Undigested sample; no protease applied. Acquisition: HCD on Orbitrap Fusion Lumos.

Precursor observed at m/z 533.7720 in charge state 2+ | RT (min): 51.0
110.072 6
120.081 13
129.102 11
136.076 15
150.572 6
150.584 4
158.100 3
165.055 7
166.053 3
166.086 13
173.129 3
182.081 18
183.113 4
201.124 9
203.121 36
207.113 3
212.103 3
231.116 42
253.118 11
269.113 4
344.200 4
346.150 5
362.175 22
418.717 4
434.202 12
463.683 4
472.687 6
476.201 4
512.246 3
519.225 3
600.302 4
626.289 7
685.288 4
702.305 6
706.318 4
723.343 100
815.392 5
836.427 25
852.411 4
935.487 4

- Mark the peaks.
  136.076 (immonium Y), 203.121 (a2), 212.103 (internal PN), 231.116 (b2), 344.200 (b3), 362.175 (y6++), 418.717 (y7++), 512.246 (y4), 626.289 (y5), 706.318 (y6-NH3), 723.343 (y6), 836.427 (y7), 935.487 (y8)

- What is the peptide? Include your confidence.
  MVIPNYSSR (prob. 0.99)

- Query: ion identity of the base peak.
  Peak at m/z 723.343, assigned y6: the last 6 residues (PNYSSR), charge 1+.

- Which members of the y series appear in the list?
  y4, y5, y6, y7 and y8.